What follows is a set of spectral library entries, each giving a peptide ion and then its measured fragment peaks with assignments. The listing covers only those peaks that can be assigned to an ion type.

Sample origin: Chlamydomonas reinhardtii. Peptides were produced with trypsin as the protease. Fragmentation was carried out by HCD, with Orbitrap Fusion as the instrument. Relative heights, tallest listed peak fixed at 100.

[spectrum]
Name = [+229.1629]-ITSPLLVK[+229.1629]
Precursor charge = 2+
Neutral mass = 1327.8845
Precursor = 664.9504
# m/e, norm. int., label
211.144, 3, int PL
230.171, 83, intact tag
315.260, 39, a1
324.229, 3, int PLL
343.255, 68, b1
376.276, 67, y1
416.308, 4, a2
426.292, 3, b2-18
444.303, 43, b2
475.345, 35, y2
503.341, 12, a3
513.325, 10, b3-18
531.336, 59, b3
588.430, 30, y3
610.376, 3, b4-18
655.947, 19, p-18^2
701.515, 7, y4
713.475, 8, a5
741.473, 32, b5
798.567, 97, y5
826.559, 6, a6
854.557, 46, b6
885.600, 45, y6
925.638, 2, a7
953.626, 39, b7
968.631, 3, y7-18
986.648, 100, y7
ID confidence: 99%

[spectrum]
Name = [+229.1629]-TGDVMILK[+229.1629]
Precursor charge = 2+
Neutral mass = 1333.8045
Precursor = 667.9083
# m/e, norm. int., label
230.171, 53, intact tag
303.225, 6, a1
331.218, 16, b1
376.276, 48, y1
388.238, 6, b2
489.361, 39, y2
503.267, 100, b3
574.342, 4, a4
602.336, 27, b4
602.446, 22, y3
658.907, 27, p-18^2
705.385, 5, a5
733.375, 44, b5
733.491, 24, y4
818.466, 7, a6
832.556, 69, y5
846.463, 45, b6
947.580, 8, y6
959.545, 32, b7
1004.605, 25, y7
ID confidence: 99%

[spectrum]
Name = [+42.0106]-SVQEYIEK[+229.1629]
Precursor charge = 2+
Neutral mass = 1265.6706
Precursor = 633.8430
# m/e, norm. int., label
136.076, 5, immonium Y
211.108, 36, b2-18
228.134, 26, int VQ
229.118, 12, b2
230.114, 4, int QE-28
230.170, 11, intact tag
240.098, 5, int QE-18
258.109, 33, int QE
265.119, 2, int EY-28
293.113, 2, int EY
329.182, 2, a3
339.166, 4, b3-18
340.150, 5, b3-17
357.177, 40, b3
376.276, 43, y1
403.161, 2, int QEY-18
421.172, 5, int QEY
458.226, 1, a4
468.210, 4, b4-18
469.197, 3, b4-17
486.220, 39, b4
487.310, 8, y2-18
505.319, 100, y2
510.783, 9, y6-18^2
520.241, 1, int VQEY
600.395, 1, y3-18
618.403, 80, y3
649.279, 3, b5
763.459, 2, y4-18
781.467, 82, y4
892.500, 8, y5-18
910.510, 48, y5
1020.557, 1, y6-18
1021.546, 9, y6-17
1038.566, 7, y6
ID confidence: 99%